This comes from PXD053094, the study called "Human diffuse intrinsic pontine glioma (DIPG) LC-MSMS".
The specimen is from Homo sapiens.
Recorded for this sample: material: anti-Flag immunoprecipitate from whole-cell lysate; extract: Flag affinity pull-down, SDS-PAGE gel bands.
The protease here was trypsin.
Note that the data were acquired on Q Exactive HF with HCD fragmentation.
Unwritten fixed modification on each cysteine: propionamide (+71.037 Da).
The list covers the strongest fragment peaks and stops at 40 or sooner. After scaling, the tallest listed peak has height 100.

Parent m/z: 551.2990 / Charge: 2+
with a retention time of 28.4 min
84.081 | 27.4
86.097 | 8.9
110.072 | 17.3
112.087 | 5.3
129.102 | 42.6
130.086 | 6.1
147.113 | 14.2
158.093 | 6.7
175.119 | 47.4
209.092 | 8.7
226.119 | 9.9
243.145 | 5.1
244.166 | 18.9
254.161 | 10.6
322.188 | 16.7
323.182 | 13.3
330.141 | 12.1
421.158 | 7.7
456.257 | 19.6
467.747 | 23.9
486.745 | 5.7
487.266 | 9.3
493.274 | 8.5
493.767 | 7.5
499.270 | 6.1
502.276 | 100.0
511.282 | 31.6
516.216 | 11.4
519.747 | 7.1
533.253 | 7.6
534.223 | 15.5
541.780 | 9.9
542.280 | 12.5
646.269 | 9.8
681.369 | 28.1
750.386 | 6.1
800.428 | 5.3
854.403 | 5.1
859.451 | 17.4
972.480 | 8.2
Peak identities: 84.081: immonium K-NH3, 86.097: immonium L/I, 129.102: y1-H2O, 130.086: y1-NH3, 147.113: y1, 226.119: b2-NH3, 243.145: b2, 244.166: y2, 859.451: y8
Assignment: NKTENGLTPK [0.90]
Modifications: none | Molecular formula: C46H80N14O17 | Calculated monoisotopic mass: 1100.5826 Da | Precursor mass error: +0.8 ppm | Backbone bonds with an ion: 3 of 9 | Protein's organism: Homo sapiens | Neutral mass: 1100.583 Da | Order taken from the database: N1-K2, T3-T8